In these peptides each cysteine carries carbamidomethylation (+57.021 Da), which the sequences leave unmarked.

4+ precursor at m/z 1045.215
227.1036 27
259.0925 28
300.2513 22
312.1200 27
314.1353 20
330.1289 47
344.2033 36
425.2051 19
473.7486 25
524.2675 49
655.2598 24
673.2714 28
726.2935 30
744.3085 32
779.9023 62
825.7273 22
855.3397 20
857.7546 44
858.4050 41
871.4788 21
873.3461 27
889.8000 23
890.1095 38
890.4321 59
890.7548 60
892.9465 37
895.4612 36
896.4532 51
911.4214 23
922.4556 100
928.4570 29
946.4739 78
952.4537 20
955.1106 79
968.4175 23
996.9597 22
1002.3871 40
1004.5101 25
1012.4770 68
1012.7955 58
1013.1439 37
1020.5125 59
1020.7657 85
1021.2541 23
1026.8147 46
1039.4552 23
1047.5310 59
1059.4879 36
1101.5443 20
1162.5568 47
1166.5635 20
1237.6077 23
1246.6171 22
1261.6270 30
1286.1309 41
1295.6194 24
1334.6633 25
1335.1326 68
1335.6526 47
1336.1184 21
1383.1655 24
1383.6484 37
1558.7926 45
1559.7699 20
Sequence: EEALDDAEEPESPPPPPR[Label:13C(6)]S[Phospho]PS[Phospho]PEPTVVDTPSHASQSAR[Label:13C(6)]
Est. probability: 0.90
Mods: a heavy SILAC label on R18, phosphorylation on S19, phosphorylation on S21 and a heavy SILAC label on R38 | Monoisotopic mass: 4176.8241 Da | Cleavages seen: 15 of 37 | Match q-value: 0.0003 | From protein: Arginine-glutamic acid dipeptide repeats protein (RERE, Q9P2R6) | Species: Homo sapiens
Peak labels: 946.4739 = y9+, 473.7486 = y9++, 1047.5310 = y10+, 524.2675 = y10++, 1162.5568 = y11+, 1261.6270 = y12+, 1558.7926 = y15+, 779.9023 = y15++, 892.9465 = y17++, 1335.1326 = y24++, 1383.6484 = y25++, 955.1106 = y26+++, 1059.4879 = y29+++, 259.0925 = b2+, 330.1289 = b3+, 673.2714 = b6+, 744.3085 = b7+, 873.3461 = b8+, 1002.3871 = b9+, 928.4570 = y9-H2O+, 1237.6077 = y23-H3PO4++, 1286.1309 = y24-H3PO4++, 1334.6633 = y25-H3PO4++, 1383.1655 = y26-H3PO4++, 312.1200 = b3-H2O+, 425.2051 = b4-H2O+, 655.2598 = b6-H2O+, 726.2935 = b7-H2O+, 855.3397 = b8-H2O+, 227.1036 = int EP, 314.1353 = int PES

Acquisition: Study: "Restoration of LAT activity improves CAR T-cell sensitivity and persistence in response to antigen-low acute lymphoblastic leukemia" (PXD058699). The sample under study is from Homo sapiens. Recorded for this sample: strain: Jurkat (CD22BBz CAR clone) co-incubated with NALM6; material: cells; time: 15 min co-incubation; extract: phosphopeptides (TiO2 and Fe-NTA enrichment); fraction: high pH fraction 5. Proteolytic enzyme: trypsin. How were the spectra acquired? On Q Exactive HF-X, using HCD.